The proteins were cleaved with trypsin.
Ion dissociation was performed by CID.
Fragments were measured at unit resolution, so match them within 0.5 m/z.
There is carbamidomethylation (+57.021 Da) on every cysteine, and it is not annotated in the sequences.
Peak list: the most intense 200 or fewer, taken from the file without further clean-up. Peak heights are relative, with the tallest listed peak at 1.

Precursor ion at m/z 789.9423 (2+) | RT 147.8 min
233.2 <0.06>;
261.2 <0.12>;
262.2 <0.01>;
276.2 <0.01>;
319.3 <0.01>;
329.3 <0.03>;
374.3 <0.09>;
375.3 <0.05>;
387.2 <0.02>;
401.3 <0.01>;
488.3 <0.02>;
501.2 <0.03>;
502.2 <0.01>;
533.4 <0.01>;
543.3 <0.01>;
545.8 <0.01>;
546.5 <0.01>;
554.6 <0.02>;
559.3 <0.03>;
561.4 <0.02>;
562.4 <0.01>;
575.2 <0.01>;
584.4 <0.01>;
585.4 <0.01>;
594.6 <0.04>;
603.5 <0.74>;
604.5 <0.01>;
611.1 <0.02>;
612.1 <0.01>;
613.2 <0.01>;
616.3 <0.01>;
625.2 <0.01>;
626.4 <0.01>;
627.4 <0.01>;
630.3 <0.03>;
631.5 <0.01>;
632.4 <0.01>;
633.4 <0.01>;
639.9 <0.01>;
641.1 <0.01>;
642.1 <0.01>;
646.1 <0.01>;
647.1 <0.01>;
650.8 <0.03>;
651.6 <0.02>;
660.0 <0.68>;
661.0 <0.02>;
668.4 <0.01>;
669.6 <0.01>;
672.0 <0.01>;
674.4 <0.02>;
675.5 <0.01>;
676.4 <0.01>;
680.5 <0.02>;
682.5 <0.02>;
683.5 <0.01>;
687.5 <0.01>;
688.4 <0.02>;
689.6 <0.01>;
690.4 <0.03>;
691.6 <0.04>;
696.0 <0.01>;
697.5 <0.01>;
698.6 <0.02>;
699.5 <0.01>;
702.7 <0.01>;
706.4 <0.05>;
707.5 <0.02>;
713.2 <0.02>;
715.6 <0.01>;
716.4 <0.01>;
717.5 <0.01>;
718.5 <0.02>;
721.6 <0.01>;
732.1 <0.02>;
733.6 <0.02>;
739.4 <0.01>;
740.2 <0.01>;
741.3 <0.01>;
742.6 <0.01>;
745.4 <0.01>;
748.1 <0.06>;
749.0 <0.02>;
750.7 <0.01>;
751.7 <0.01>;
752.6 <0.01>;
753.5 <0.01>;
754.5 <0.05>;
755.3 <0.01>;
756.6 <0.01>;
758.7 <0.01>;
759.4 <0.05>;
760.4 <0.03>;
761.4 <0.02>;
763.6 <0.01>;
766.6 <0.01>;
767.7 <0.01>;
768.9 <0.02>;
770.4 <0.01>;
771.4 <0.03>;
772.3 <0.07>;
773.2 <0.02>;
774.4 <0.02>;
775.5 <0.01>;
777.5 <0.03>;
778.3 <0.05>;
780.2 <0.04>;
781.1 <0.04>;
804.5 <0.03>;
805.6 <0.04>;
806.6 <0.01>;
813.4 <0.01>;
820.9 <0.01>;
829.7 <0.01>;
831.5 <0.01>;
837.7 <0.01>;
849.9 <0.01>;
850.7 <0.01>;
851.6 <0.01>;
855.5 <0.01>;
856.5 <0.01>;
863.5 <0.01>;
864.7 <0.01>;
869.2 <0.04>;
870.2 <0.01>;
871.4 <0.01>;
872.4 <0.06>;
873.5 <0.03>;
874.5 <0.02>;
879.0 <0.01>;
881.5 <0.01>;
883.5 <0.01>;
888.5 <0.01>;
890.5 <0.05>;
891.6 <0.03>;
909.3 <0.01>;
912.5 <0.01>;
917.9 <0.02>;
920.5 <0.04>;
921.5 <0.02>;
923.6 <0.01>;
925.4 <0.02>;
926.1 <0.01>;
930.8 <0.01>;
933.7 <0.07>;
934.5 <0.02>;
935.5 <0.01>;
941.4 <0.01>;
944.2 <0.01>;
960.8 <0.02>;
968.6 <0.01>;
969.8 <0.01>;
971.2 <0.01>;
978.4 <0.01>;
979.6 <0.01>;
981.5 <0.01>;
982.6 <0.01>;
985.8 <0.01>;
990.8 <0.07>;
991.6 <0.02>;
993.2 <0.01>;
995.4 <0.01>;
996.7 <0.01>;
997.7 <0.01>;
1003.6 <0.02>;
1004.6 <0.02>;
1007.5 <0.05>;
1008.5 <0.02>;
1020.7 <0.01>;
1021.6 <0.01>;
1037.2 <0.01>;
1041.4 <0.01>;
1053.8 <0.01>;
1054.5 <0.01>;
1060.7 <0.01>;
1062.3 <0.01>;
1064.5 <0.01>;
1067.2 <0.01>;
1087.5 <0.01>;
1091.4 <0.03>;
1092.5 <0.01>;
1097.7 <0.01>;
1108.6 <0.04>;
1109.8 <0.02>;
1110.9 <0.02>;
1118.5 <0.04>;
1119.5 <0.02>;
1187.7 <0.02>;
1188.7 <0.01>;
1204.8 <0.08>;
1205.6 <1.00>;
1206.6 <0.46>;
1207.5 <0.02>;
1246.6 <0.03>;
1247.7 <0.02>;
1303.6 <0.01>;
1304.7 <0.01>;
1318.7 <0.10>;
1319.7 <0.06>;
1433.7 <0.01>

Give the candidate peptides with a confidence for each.
1. FLLPTSDVFAIVEK (prob. 0.99)

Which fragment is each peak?
1205.6 is y11, 603.5 is y11^2, 660.0 is y12^2, 1206.6 is y11 isotope, 261.2 is b2, 1318.7 is y12, 374.3 is b3, 1204.8 is b11, 1319.7 is y12 isotope, 233.2 is a2, 375.3 is y3, 1007.5 is y9, 706.4 is y6, 920.5 is y8, 805.6 is y7, 1108.6 is y10, 873.5 is b8, 559.3 is y5, 921.5 is y8 isotope, 774.4 is b7, 688.4 is y6-18, 488.3 is y4, 1008.5 is y9 isotope, 1109.8 is y10 isotope, 874.5 is b8 isotope, 707.5 is y6 isotope, 775.5 is b7 isotope, 689.6 is y6-18 isotope, 806.6 is y7 isotope

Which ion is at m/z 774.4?
The annotation at m/z 774.4 is b7, which stands for the first 7 residues (FLLPTSD), charge 1+.

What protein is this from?
CABIT domain-containing protein (A0A8W8IG18), residues 98 to 111 (shared; other genes: 1).

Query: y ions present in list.
y3, y4, y5, y6, y7, y8, y9, y10, y11 and y12.